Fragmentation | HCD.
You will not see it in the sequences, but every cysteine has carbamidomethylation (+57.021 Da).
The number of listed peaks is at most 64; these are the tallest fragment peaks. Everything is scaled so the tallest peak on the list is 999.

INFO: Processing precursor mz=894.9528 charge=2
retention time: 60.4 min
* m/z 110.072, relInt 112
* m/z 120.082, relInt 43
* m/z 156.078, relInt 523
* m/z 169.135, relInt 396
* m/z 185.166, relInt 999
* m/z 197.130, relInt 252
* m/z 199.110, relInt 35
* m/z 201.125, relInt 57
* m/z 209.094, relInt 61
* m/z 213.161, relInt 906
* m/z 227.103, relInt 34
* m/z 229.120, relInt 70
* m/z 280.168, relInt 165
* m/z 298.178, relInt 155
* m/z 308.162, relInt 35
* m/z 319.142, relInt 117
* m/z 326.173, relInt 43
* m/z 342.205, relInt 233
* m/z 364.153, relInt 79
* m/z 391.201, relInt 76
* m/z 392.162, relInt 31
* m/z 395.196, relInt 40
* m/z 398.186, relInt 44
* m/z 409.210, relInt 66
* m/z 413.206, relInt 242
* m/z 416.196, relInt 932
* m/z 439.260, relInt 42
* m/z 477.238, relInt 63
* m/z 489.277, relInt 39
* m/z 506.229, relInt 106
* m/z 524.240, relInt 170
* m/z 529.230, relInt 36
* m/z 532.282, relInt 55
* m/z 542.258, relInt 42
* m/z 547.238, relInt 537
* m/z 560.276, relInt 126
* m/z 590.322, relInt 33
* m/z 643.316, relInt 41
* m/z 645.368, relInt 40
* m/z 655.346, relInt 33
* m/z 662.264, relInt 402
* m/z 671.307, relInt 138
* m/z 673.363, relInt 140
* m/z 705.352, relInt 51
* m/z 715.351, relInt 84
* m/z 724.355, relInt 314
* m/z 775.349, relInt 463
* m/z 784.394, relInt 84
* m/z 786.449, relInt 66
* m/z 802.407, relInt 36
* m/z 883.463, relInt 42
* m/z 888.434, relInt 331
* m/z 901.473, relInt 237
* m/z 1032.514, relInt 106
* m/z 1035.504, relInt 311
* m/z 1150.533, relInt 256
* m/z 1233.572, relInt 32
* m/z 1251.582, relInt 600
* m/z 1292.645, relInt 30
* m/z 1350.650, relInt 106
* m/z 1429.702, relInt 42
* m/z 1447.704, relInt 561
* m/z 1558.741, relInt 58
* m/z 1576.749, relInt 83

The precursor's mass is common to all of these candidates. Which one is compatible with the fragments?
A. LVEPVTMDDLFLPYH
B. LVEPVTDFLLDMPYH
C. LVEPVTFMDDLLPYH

Answer: B

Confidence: secure
Interpreted peaks:
156.078: y1
319.142: y2
416.196: y3
547.238: y4
662.264: y5
775.349: y6
888.434: y7
1035.504: y8
1150.533: y9
1251.582: y10
1350.650: y11
1447.704: y12
724.355: y12(2+)
1576.749: y13
213.161: b2
342.205: b3
439.260: b4
901.473: b8
398.186: y3-H2O
529.230: y4-H2O
1233.572: y10-H2O
1429.702: y12-H2O
715.351: y12-H2O(2+)
1558.741: y13-H2O
883.463: b8-H2O
185.166: a2
169.135: internal PV-CO
197.130: internal PV
199.110: internal EP-CO
201.125: internal VT
209.094: internal EP-H2O
227.103: internal EP
229.120: internal VE
280.168: internal PVT-H2O
298.178: internal PVT
308.162: internal VEP-H2O
326.173: internal VEP
364.153: internal TDF
413.206: internal PVTD
477.238: internal TDFL
489.277: internal DFLL
560.276: internal PVTDF
673.363: internal PVTDFL
110.072: imm(H)
120.082: imm(F)